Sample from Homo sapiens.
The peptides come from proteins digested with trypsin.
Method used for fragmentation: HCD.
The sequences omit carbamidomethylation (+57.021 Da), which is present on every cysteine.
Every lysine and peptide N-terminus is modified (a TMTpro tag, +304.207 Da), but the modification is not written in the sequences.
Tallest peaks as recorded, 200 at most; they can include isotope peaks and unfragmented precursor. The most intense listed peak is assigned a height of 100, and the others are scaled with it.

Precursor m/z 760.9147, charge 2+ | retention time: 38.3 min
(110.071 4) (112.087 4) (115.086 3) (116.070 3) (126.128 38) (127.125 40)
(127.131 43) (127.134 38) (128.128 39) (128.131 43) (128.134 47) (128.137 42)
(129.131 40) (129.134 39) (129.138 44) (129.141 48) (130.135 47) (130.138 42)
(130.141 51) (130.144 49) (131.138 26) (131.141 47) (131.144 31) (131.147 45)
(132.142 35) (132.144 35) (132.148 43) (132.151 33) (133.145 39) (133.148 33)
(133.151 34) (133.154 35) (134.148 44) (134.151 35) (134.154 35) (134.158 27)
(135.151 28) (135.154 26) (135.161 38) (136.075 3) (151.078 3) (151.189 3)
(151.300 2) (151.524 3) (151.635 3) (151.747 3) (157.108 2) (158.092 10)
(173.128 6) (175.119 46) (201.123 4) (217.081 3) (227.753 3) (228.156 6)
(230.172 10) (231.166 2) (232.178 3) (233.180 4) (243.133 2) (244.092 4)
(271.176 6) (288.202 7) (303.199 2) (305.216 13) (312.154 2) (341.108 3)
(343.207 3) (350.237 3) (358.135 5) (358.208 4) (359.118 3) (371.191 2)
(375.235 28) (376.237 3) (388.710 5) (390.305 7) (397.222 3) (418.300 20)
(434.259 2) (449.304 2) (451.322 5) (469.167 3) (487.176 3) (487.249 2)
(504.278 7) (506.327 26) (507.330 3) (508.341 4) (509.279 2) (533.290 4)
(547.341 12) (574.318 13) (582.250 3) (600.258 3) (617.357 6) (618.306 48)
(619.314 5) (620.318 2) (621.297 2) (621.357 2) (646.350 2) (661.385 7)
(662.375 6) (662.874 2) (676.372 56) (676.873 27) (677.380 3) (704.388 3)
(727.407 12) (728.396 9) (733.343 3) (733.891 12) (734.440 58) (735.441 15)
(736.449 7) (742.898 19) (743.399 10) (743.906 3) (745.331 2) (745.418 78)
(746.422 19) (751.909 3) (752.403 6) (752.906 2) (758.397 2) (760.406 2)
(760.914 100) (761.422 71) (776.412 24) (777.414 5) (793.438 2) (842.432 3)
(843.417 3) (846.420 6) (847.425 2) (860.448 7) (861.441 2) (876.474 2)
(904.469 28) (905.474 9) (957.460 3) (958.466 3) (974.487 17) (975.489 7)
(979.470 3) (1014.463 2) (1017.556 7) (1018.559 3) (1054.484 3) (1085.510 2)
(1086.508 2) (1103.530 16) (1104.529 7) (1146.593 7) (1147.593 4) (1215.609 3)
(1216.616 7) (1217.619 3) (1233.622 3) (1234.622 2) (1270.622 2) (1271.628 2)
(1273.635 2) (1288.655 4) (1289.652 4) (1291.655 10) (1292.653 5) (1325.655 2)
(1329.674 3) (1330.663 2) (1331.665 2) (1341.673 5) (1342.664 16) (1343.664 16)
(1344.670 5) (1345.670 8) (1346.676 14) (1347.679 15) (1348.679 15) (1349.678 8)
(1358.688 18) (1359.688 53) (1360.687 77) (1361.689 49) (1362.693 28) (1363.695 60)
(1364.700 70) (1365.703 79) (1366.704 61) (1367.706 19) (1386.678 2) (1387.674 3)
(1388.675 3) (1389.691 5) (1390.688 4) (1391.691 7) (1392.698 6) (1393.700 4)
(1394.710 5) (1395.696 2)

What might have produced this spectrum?
LENDQIESLR [99%]

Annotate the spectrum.
112.087 imm(R-NH3); 126.128 tag reporter; 127.125 tag reporter; 127.131 tag reporter; 127.134 tag reporter; 128.128 tag reporter; 128.131 tag reporter; 128.134 tag reporter; 128.137 tag reporter; 129.131 tag reporter; 129.134 tag reporter; 129.138 tag reporter; 129.141 tag reporter; 130.135 tag reporter; 130.138 tag reporter; 130.141 tag reporter; 130.144 tag reporter; 131.138 tag reporter; 131.141 tag reporter; 131.144 tag reporter; 131.147 tag reporter; 132.142 tag reporter; 132.144 tag reporter; 132.148 tag reporter; 132.151 tag reporter; 133.145 tag reporter; 133.148 tag reporter; 133.151 tag reporter; 133.154 tag reporter; 134.148 tag reporter; 134.151 tag reporter; 134.154 tag reporter; 134.158 tag reporter; 135.151 tag reporter; 135.154 tag reporter; 135.161 tag reporter; 157.108 y1-H2O; 158.092 y1-NH3; 175.119 y1; 271.176 y2-NH3; 288.202 y2; 305.216 whole tag; 341.108 int END-H2O; 358.135 int NDQ; 358.208 y3-NH3; 359.118 int END; 371.191 int QIE; 375.235 y3; 376.237 y3 iso1; 390.305 a1; 418.300 b1; 487.176 int ENDQ; 487.249 y4-NH3; 504.278 y4; 547.341 b2; 617.357 y5; 661.385 b3; 727.407 y6-H2O; 728.396 y6-NH3; 745.418 y6; 746.422 y6 iso1; 751.909 parent-H2O²⁺; 752.403 parent-NH3²⁺; 752.906 parent-NH3²⁺ iso1; 758.397 b4-H2O; 760.914 parent²⁺; 761.422 parent²⁺ iso1; 776.412 b4; 777.414 b4 iso1; 842.432 y7-H2O; 843.417 y7-NH3; 860.448 y7; 876.474 a5; 904.469 b5; 905.474 b5 iso1; 957.460 y8-NH3; 958.466 y8-NH3 iso1; 974.487 y8; 975.489 y8 iso1; 1017.556 b6; 1018.559 b6 iso1; 1085.510 y9-H2O; 1086.508 y9-NH3; 1103.530 y9; 1104.529 y9 iso1; 1146.593 b7; 1147.593 b7 iso1; 1215.609 b8-H2O; 1216.616 b8-NH3; 1217.619 b8-NH3 iso1; 1233.622 b8; 1234.622 b8 iso1; 1329.674 b9-NH3

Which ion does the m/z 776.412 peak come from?
The signal at m/z 776.412 is annotated b4: the first 4 residues (LEND), charge 1+.

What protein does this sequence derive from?
Methionine--tRNA ligase, cytoplasmic (MARS1, P56192), residues 805 to 814.